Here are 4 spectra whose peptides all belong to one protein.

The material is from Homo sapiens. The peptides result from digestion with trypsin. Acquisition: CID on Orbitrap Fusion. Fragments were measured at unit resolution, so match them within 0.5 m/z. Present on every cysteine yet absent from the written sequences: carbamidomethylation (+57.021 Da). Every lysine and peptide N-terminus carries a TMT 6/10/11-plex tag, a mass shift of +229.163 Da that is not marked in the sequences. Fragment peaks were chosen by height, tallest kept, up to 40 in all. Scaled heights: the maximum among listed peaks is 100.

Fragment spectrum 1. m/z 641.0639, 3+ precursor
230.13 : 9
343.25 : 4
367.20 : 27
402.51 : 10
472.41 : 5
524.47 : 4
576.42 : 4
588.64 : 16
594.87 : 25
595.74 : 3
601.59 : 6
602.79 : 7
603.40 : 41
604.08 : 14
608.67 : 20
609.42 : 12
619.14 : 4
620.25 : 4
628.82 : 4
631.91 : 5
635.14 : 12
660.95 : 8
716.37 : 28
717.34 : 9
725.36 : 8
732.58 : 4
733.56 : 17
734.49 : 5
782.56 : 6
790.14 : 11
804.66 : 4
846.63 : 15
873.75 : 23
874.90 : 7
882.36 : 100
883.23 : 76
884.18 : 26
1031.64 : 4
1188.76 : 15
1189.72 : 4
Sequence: LEEDKDKK
P(correct): 99%
Peak assignments: b1 at 343.25; y2++ at 367.20; b2 at 472.41; b6++ at 594.87; b3 at 601.59; y4++ at 603.40; parent-H2O+++ at 635.14; y5++ at 660.95; b4 at 716.37; b4 isotope at 717.34; y6++ at 725.36; y2 at 733.56; y2 isotope at 734.49; y7++ at 790.14; b6 at 1188.76; b6 isotope at 1189.72

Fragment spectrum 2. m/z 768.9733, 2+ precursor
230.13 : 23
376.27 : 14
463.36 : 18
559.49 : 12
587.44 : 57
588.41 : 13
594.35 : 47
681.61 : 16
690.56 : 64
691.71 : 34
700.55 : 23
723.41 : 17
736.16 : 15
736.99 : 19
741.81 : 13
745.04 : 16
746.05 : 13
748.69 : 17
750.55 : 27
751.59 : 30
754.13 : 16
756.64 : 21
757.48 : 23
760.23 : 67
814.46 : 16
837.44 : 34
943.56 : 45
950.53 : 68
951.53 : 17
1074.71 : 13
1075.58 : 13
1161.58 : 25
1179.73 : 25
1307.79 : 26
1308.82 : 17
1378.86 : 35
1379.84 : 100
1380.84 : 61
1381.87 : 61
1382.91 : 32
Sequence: KINEMSK
P(correct): 99%
Peak assignments: y1 at 376.27; y2 at 463.36; a1 at 559.49; b1 at 587.44; b1 isotope at 588.41; y3 at 594.35; b2 at 700.55; y4 at 723.41; parent-H2O++ at 760.23; b3 at 814.46; y5 at 837.44; b4 at 943.56; y6 at 950.53; y6 isotope at 951.53; b5 at 1074.71; b6 at 1161.58

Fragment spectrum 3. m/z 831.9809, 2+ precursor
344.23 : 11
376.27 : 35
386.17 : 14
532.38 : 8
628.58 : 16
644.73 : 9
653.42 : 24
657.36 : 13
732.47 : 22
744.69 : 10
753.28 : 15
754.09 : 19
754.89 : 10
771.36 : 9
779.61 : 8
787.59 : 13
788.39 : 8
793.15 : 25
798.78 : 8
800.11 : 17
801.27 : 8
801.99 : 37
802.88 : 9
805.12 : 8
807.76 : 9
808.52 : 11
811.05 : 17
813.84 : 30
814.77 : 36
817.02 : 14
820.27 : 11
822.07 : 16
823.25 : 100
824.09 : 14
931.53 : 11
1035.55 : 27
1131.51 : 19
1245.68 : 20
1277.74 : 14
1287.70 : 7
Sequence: RLESSEAERK
P(correct): 98%
Peak assignments: y1 at 376.27; b1 at 386.17; y2 at 532.38; b3 at 628.58; y4 at 732.47; parent-H2O++ at 823.25; b6 at 931.53; y7 at 1035.55; b8 at 1131.51; y9 at 1277.74; b9 at 1287.70

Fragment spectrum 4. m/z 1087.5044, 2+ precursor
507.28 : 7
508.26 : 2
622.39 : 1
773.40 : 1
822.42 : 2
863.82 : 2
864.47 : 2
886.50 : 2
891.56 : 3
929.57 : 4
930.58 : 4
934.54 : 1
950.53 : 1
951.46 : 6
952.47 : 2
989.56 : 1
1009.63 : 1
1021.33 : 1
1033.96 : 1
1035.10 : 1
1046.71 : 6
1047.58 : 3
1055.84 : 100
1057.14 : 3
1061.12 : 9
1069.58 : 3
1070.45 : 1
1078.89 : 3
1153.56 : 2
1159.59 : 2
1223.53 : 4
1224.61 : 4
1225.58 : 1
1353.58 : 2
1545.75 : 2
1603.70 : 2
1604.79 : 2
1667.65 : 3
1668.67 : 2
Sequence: SQM[Oxidation]TQEASDEAEDMK
P(correct): 99%
Peak assignments: y2 at 507.28; y2 isotope at 508.26; y5 at 822.42; y14++ at 929.57; y6 at 951.46; y6 isotope at 952.47; b9 at 1223.53; y9 at 1224.61; y9 isotope at 1225.58; b13 at 1667.65; b13 isotope at 1668.67

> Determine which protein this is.
Ankycorbin (RAI14, Q9P0K7).

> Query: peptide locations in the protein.
RLESSEAERK (444-453), SQMTQEASDEAEDMK (617-631), LEEDKDKK (876-883), KINEMSK (883-889).

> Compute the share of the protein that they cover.
Covered: 39 of 980 residues = 4%.